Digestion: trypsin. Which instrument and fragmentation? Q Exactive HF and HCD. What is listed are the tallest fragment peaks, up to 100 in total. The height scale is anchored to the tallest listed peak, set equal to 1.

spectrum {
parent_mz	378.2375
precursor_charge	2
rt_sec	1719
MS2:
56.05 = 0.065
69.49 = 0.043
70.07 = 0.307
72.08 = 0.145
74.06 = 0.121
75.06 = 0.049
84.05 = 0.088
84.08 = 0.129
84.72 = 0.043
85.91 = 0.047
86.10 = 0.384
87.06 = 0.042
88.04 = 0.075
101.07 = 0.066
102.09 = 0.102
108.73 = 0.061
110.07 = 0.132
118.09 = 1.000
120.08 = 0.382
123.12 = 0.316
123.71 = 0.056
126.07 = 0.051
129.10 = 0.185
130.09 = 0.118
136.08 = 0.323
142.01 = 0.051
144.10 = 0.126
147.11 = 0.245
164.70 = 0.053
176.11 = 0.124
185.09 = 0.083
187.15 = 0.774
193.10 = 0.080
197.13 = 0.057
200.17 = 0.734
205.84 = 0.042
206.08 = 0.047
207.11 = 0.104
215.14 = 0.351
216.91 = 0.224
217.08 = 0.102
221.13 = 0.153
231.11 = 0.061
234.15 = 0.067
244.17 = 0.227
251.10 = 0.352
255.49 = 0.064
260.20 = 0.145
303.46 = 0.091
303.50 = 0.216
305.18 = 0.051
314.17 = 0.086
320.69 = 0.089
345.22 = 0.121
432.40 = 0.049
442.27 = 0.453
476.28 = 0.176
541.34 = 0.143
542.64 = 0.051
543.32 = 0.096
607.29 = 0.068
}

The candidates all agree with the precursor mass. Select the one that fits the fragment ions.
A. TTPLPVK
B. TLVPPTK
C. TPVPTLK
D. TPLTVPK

The answer is B.

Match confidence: 90%
Identified fragments: [(70.07, "imm P"), (72.08, "imm V"), (74.06, "a1"), (84.08, "imm K-NH3"), (86.10, "imm L/I"), (129.10, "y1-H2O"), (130.09, "y1-NH3"), (147.11, "y1"), (187.15, "a2"), (197.13, "b2-H2O"), (215.14, "b2"), (345.22, "y3"), (442.27, "y4"), (541.34, "y5")]